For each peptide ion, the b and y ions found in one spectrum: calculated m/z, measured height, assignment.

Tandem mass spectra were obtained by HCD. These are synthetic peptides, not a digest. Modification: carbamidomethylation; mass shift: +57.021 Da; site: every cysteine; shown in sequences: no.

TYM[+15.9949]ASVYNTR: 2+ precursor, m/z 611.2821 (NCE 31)
175.12 4 y(1)
265.12 19 b(2)
276.17 5 y(2)
390.21 10 y(3)
412.15 15 b(3)
479.23 10 y(8)²⁺
483.19 3 b(4)
553.27 38 y(4)
560.76 5 y(9)²⁺
652.34 28 y(5)
739.37 72 y(6)
810.41 100 y(7)
957.45 52 y(8)

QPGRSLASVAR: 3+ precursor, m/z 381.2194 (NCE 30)
175.12 46 y(1)
226.12 1 b(2)
246.16 32 y(2)
345.22 30 y(3)
432.26 100 y(4)
458.77 32 y(9)²⁺
484.27 5 b(10)²⁺
503.29 85 y(5)
507.30 45 y(10)²⁺
616.38 9 y(6)
703.41 8 y(7)

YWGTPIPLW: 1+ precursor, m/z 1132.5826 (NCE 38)
205.10 54 y(1)
318.18 77 y(2)
350.15 95 b(2)
407.17 36 b(3)
415.23 100 y(3)
508.22 12 b(4)
528.32 5 y(4)
605.27 8 b(5)

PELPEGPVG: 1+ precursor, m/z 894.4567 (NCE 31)
175.11 1 y(2)
227.10 31 b(2)
272.16 13 y(3)
329.18 27 y(4)
340.19 26 b(3)
437.24 3 b(4)
458.22 3 y(5)
555.28 100 y(6)
566.28 9 b(5)
623.30 10 b(6)
668.36 19 y(7)
720.36 2 b(7)
819.42 5 b(8)

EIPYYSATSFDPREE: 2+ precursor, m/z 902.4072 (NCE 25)
243.13 6 b(2)
340.19 2 b(3)
503.25 2 b(4)
530.26 88 y(4)
645.28 6 y(5)
651.29 1 y(11)²⁺
666.31 4 b(5)
753.35 2 b(6)
781.34 100 y(13)²⁺
792.35 6 y(6)
824.38 1 b(7)
879.38 12 y(7)
925.43 1 b(8)
980.43 17 y(8)
1051.47 11 y(9)
1138.50 24 y(10)
1301.56 14 y(11)
1464.63 2 y(12)
1561.68 10 y(13)

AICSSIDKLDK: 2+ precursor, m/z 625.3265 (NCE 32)
147.11 18 y(1)
185.13 38 b(2)
262.14 20 y(2)
345.16 21 b(3)
375.22 13 y(3)
409.73 1 y(7)²⁺
432.19 1 b(4)
453.25 2 y(8)²⁺
503.32 29 y(4)
519.22 1 b(5)
533.27 100 y(9)²⁺
589.81 15 y(10)²⁺
618.35 24 y(5)
731.43 16 y(6)
747.33 2 b(7)
818.46 41 y(7)
875.43 1 b(8)
905.49 67 y(8)
988.51 5 b(9)
1065.52 92 y(9)
1103.54 7 b(10)

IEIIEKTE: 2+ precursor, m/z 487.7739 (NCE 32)
148.06 4 y(1)
243.13 100 b(2)
249.11 8 y(2)
310.17 3 y(5)²⁺
356.22 20 b(3)
366.71 1 y(6)²⁺
377.20 37 y(3)
506.25 37 y(4)
619.33 32 y(5)
732.41 32 y(6)
861.46 12 y(7)

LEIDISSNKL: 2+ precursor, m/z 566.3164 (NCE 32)
132.10 2 y(1)
243.13 100 b(2)
260.20 12 y(2)
356.22 4 b(3)
374.24 9 y(3)
445.25 1 y(8)²⁺
461.27 14 y(4)
471.24 15 b(4)
548.30 41 y(5)
584.33 1 b(5)
661.39 26 y(6)
758.39 6 b(7)
776.41 41 y(7)
889.50 48 y(8)
1000.53 4 b(9)
1018.54 13 y(9)

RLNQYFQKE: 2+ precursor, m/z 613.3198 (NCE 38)
256.65 8 b(4)²⁺
276.16 35 y(2)
384.24 26 b(3)
512.29 97 b(4)
675.36 100 b(5)
822.43 65 b(6)
950.48 45 b(7)